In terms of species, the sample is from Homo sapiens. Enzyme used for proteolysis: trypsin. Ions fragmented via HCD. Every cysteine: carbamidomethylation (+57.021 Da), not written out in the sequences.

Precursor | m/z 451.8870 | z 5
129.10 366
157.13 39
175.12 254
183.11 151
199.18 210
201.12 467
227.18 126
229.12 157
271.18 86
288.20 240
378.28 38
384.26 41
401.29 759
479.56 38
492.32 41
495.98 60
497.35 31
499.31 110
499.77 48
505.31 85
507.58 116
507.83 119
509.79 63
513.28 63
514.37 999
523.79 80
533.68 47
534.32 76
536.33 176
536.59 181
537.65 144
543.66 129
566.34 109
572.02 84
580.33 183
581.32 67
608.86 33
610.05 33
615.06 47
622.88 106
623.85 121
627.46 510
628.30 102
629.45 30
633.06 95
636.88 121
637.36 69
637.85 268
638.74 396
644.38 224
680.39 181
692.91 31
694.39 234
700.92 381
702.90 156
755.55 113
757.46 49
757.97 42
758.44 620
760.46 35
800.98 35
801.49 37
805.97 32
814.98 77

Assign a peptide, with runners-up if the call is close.
LDIAGRDITRYLIKLLLLR [99%]

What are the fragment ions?
175.12 -> y1, 199.18 -> int(LI-CO), 201.12 -> a2, 227.18 -> int(LI), 229.12 -> b2, 271.18 -> y2-NH3, 288.20 -> y2, 378.28 -> y6²⁺, 384.26 -> y3-NH3, 401.29 -> y3, 497.35 -> y4-NH3, 514.37 -> y4, 543.66 -> b14³⁺, 615.06 -> y15³⁺, 627.46 -> y5, 637.85 -> b11²⁺, 638.74 -> y16³⁺, 694.39 -> b12²⁺, 755.55 -> y6, 805.97 -> b14-H2O²⁺, 814.98 -> b14²⁺

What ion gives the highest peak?
The peak at m/z 514.37 comes from y4, that is, the last 4 residues (LLLR), charge 1+.

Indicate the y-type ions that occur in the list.
y1, y2, y3, y4, y5, y6, y15 and y16.